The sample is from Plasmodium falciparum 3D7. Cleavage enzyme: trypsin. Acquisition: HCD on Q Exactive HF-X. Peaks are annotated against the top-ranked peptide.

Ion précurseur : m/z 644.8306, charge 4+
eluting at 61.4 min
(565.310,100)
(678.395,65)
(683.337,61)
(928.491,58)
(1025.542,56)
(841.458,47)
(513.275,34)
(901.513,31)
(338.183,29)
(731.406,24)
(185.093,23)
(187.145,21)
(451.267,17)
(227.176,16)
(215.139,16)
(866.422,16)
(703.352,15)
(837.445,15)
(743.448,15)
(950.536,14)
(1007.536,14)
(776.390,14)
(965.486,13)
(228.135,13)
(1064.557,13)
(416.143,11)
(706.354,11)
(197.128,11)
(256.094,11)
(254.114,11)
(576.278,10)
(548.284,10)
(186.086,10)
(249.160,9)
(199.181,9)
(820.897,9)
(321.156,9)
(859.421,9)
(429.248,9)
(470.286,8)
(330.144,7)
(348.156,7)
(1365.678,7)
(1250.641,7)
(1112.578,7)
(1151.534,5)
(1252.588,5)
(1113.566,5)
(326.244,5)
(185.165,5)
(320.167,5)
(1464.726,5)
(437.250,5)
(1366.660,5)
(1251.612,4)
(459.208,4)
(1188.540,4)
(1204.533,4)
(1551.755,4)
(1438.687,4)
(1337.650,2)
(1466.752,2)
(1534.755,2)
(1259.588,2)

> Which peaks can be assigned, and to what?
int SP (185.093), int NA (186.086), a2 (187.145), b2-H2O (197.128), int LI-CO (199.181), b2 (215.139), int LI (227.176), int IN (228.135), y2-NH3 (321.156), int PSY-H2O (330.144), y2 (338.183), int PSY (348.156), int NADD (416.143), y3 (451.267), b4 (459.208), y8 2+ (513.275), y4-NH3 (548.284), y4 (565.310), y5 (678.395), b12 2+ (683.337), b6-H2O (706.354), b14 2+ (776.390), b7 (837.445), y6 (841.458), b16-H2O 2+ (859.421), y7 (928.491), b8 (950.536), y8-H2O (1007.536), y8 (1025.542), y9 (1112.578), b11 (1250.641), b12 (1365.678), b13 (1464.726), b14-NH3 (1534.755), b14 (1551.755)

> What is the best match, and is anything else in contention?
ITEDKHLINADDVSPSYINLYR
Confidence in the match: secure, 99%

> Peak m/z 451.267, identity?
The peak at m/z 451.267 is assigned to y3, which represents the last 3 residues (LYR), charge 1+.